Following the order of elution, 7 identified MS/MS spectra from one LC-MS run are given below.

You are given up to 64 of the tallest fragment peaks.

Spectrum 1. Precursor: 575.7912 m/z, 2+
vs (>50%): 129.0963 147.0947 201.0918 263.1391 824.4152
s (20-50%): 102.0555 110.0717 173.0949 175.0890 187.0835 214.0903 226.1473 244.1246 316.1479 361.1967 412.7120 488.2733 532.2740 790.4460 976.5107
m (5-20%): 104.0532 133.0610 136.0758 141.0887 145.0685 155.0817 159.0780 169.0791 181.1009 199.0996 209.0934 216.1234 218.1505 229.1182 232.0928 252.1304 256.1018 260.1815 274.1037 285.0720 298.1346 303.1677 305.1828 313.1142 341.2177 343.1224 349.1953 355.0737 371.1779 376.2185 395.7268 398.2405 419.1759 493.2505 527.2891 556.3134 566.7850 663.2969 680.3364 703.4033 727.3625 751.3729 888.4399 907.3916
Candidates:
#1 SSGESSKPKPF (0.99)
Modifications: none
Molecular formula: C50H79N13O18
Theoretical neutral mass: 1149.5666 Da
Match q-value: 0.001
Protein match: NSFL1 cofactor p47 (NSFL1C, Q5ZK10)
Neutral mass: 1149.568 Da
Order taken from the database: S5-K7, P8-K9
Peak identities: y2 (263.1391) | y7 (790.4460) | immonium E (102.0555) | y9 (976.5107) | y10(2+) (532.2740) | b9 (888.4399) | parent-H2O(2+) (566.7850) | internal SGE (274.1037) | b4-H2O (343.1224) | b3 (232.0928) | y7(2+) (395.7268) | b7 (663.2969) | internal SSK (303.1677) | b10(2+) (493.2505)

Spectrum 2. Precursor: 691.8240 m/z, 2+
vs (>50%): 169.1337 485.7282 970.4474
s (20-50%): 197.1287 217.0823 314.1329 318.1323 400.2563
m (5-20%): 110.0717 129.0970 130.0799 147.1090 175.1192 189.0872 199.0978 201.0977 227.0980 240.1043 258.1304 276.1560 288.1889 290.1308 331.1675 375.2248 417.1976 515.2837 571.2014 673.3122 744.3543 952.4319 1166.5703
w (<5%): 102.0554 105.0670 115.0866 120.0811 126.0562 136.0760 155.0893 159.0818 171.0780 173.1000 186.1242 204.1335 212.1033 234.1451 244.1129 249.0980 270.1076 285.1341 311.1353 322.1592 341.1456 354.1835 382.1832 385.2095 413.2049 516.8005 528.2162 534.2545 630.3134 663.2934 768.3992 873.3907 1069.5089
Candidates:
#1 SEPVPENN[Deamidated]DGPVK (0.90)
#2 SEPVPEN[Deamidated]NDGPVK (0.05)
The doubt is over which residue is modified.
Modifications: deamidation on N8
Molecular formula: C58H91N15O24
Theoretical neutral mass: 1381.6361 Da
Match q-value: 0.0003
Protein match: Protein disulfide-isomerase A3 (PDIA3, Q8JG64)
Neutral mass: 1381.633 Da
Order taken from the database: S1-E2, G10-K13
Peak identities for the leading candidate: y9 (970.4474) | internal PV-CO (169.1337) | y9(2+) (485.7282) | internal PV (197.1287) | b2 (217.0823) | y4 (400.2563) | b3 (314.1329) | a2 (189.0872) | y11 (1166.5703) | y7 (744.3543) | y5 (515.2837) | internal PENN[Deamidated]D (571.2014) | y9-H2O (952.4319) | y8 (873.3907) | immonium E (102.0554) | a4 (385.2095) | internal PEN (341.1456) | b4 (413.2049) | y6 (630.3134) | y10 (1069.5089) | internal DGP (270.1076)

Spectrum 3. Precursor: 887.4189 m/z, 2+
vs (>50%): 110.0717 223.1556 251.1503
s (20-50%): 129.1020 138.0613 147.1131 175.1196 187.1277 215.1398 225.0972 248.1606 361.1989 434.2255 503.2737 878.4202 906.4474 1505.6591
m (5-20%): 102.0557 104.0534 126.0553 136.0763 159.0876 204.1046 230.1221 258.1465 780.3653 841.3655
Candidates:
#1 HLQQGSESPMMIGETK with an M+1 precursor (0.90)
Modifications: none
Molecular formula: C73H121N21O26S2
Theoretical neutral mass: 1771.8233 Da
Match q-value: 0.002
Protein match: Ubiquitin carboxyl-terminal hydrolase 24 (USP24, A0A8V0ZQ83)
Neutral mass: 1772.823 Da (M+1 peak)
Order taken from the database: H1-L2, Q3-E7, P9-I12, G13-E14
Peak identities: immonium H (110.0717) | b2 (251.1503) | a2 (223.1556) | b3-H2O (361.1989) | y2 (248.1606) | y4 (434.2255) | y1-H2O (129.1020) | y14-NH3 (1505.6591) | y8 (906.4474) | y1 (147.1131) | b7 (780.3653) | immonium M (104.0534) | immonium E (102.0557)

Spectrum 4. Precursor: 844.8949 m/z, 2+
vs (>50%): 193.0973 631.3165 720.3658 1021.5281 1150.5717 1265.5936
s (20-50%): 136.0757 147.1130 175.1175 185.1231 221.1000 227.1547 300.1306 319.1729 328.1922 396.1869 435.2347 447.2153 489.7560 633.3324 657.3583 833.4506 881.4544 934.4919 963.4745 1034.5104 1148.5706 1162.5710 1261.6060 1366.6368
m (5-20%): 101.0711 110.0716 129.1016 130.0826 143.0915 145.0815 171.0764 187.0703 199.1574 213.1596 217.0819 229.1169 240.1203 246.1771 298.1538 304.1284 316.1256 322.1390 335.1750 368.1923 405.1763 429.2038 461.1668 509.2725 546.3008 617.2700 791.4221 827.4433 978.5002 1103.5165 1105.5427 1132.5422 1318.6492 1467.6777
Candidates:
#1 GYTTDESTLSSVQGSR with an M+1 precursor (0.99)
Modifications: none
Molecular formula: C68H110N20O30
Theoretical neutral mass: 1686.7697 Da
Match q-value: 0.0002
Neutral mass: 1687.775 Da (M+1 peak)
Order taken from the database: G1-Y2, V12-Q13, G14-S15
Peak identities: y7 (720.3658) | y10 (1021.5281) | y11 (1150.5717) | y12 (1265.5936) | a2 (193.0973) | y8 (833.4506) | y9 (934.4919) | y6 (633.3324) | immonium Y (136.0757) | y13 (1366.6368) | y1 (175.1175) | y3 (319.1729) | b3 (322.1390) | y11-H2O (1132.5422) | immonium Q (101.0711) | y5 (546.3008) | b4-H2O (405.1763) | y14 (1467.6777) | internal TD (217.0819) | b3-H2O (304.1284)

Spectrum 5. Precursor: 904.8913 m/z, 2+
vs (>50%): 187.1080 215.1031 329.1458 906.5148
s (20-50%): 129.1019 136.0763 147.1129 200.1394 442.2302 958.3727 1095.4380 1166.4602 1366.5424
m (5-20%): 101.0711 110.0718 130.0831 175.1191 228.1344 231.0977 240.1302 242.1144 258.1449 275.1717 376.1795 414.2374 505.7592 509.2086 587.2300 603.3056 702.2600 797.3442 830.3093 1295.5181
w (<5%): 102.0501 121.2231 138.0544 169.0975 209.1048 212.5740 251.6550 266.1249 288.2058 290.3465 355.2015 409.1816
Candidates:
#1 DVNLAEAHQQDC[Methylthio]YQK with an M+1 precursor (0.99)
Modifications: methylthio (MMTS) blocking on C12
Molecular formula: C74H114N22O27S2
Theoretical neutral mass: 1806.7665 Da
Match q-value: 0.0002
Neutral mass: 1807.768 Da (M+1 peak)
Order taken from the database: D1-V2, E6-A7, C12-Y13
Peak identities: b3 (329.1458) | a2 (187.1080) | b2 (215.1031) | y1-H2O (129.1019) | y8 (1095.4380) | immonium Y (136.0763) | y1 (147.1129) | y11 (1366.5424) | internal NL-CO (200.1394) | b4 (442.2302) | y7 (958.3727) | y10 (1295.5181) | internal NL (228.1344) | immonium H (110.0718) | y2-NH3 (258.1449) | immonium Q (101.0711) | y2 (275.1717) | y13(2+) (797.3442) | y6 (830.3093) | y4 (587.2300) | y5 (702.2600) | a4 (414.2374) | internal HQQD (509.2086) | internal HQ (266.1249) | internal AH (209.1048) | internal AEAH (409.1816)

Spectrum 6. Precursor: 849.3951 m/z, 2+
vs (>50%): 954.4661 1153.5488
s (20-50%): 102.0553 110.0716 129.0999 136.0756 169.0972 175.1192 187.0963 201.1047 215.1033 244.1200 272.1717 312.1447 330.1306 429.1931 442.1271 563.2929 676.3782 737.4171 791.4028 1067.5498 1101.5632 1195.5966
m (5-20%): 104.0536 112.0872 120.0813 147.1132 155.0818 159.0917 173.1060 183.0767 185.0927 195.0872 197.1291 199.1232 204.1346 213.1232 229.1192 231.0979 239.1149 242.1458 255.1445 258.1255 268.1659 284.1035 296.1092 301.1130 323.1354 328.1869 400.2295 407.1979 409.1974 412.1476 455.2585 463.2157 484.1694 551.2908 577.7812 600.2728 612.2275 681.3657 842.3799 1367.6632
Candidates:
#1 EAEGDQIYDIYQPR with an M+1 precursor (0.99)
Modifications: none
Molecular formula: C74H109N19O27
Theoretical neutral mass: 1695.7740 Da
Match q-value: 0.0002
Protein match: Caspase 1 (CASP1, A0A8V1AL60)
Neutral mass: 1696.776 Da (M+1 peak)
Order taken from the database: E1-E3, G4-Q6
Peak identities: y7 (954.4661) | y2 (272.1717) | y5 (676.3782) | y8 (1067.5498) | y6 (791.4028) | immonium Y (136.0756) | y4 (563.2929) | b3 (330.1306) | y1 (175.1192) | a1 (102.0553) | y11 (1367.6632) | b2-H2O (183.0767) | internal GDQ (301.1130) | y3 (400.2295) | b5-H2O (484.1694) | b6-H2O (612.2275) | y2-NH3 (255.1445) | immonium R-NH3 (112.0872)

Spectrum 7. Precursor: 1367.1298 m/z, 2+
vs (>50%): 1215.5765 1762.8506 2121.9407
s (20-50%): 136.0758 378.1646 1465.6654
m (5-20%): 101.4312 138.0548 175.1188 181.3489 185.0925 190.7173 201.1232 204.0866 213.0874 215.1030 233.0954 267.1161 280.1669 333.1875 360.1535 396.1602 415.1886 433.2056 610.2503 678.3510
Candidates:
#1 VDYMTPDFPSLSYPNYYTLMTGR with an M+2 precursor (0.90)
Modifications: none
Molecular formula: C125H179N27O38S2
Theoretical neutral mass: 2730.2346 Da
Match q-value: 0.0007
Protein match: glycerophosphocholine cholinephosphodiesterase (ENPP6, A0A8V0XU85)
Neutral mass: 2732.245 Da (M+2 peak)
Order taken from the database: V1-D2, M4-T5, P6-F8, P9-L11, S12-Y13, P14-Y17, T18-M20, T21-G22
Peak identities: y15 (1762.8506) | y10 (1215.5765) | y12 (1465.6654) | immonium Y (136.0758) | b3 (378.1646) | internal PD (213.0874) | b3-H2O (360.1535) | y3 (333.1875) | internal YMT (396.1602) | b5 (610.2503) | y1 (175.1188) | y6 (678.3510) | b2 (215.1030) | internal PS (185.0925) | internal SL (201.1232) | internal MT (233.0954)

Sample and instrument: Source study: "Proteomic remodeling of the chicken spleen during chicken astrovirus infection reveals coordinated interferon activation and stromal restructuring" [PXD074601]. Source species: Gallus gallus. Spleen homogenized in SDS buffer, FASP digestion with trypsin/LysC after TCEP reduction and MMTS alkylation; nanoAcquity UPLC RP-18 160 min gradient, Q Exactive, data-dependent top-12 MS/MS, label-free quantification. Recorded for this sample: strain: specific-pathogen-free White Leghorn; material: spleen; time: 4 days post-infection. The protease used was trypsin. Instrument: Q Exactive.